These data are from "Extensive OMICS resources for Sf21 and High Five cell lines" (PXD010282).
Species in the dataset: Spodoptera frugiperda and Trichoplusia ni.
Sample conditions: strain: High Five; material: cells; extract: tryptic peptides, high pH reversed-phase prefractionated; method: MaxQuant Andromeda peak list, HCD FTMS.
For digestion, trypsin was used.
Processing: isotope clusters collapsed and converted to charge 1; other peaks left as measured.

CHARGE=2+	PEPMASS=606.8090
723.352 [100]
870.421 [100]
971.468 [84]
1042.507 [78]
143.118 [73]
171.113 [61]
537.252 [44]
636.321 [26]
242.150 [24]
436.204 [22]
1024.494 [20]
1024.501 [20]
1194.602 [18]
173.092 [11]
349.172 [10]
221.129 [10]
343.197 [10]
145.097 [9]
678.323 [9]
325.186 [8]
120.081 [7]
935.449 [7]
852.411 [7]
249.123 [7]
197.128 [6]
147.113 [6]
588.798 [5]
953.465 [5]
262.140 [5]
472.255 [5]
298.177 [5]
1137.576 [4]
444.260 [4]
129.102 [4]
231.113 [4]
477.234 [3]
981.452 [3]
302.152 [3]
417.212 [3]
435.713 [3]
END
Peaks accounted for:
723.352 y7
870.421 y8
971.468 y9
1042.507 y10
143.118 a2
171.113 b2
537.252 y5
636.321 y6
242.150 b3
436.204 y4
1024.494 y10-H2O
173.092 int AT
349.172 y3
221.129 int TF-CO
343.197 b4
145.097 int AT-CO
325.186 b4-H2O
120.081 imm. F
852.411 y8-H2O
249.123 int TF
147.113 y1
953.465 y9-H2O
262.140 y2
472.255 b5-H2O
1137.576 y11-H2O
129.102 y1-H2O
231.113 int TF-H2O
477.234 y9-H2O++
435.713 y8++
Proposed peptide: GLATFSVTSSDK
How sure: 0.99
Other candidates: none close
Mods: none
Monoisotopic mass: 1211.6034 Da
Error: +0.1 ppm
Bonds covered: 10 of 11
Observed mass: 1211.603 Da
Order taken from the database: G1-L2